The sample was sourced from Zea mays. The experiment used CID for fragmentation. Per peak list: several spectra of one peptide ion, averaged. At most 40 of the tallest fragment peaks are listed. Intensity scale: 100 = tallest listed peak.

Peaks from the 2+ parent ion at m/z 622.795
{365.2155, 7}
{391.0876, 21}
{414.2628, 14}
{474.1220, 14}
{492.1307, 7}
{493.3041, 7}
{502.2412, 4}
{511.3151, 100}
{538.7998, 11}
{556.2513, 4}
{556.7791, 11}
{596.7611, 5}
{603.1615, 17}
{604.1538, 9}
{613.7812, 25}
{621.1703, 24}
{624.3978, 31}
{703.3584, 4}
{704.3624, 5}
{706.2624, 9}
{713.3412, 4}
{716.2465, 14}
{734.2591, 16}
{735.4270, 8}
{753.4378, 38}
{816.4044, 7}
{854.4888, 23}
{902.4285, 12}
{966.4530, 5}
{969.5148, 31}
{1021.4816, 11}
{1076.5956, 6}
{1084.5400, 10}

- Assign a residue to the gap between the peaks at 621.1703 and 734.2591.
  The gap amounts to 113.0888; the matching residue is leucine or isoleucine (L/I) at residue mass 113.0841.

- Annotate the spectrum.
  414.2628 y4, 511.3151 y5, 624.3978 y6, 753.4378 y7, 854.4888 y8, 969.5148 y9, 1084.5400 y10, 391.0876 b3, 492.1307 b4, 621.1703 b5, 734.2591 b6, 735.4270 y7-18, 474.1220 b4-18, 603.1615 b5-18, 716.2465 b6-18, 706.2624 a6, 613.7812 prec-18^2+, 365.2155 int. PPVA

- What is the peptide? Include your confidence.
  * C(cam)DDTELPPVAK (high)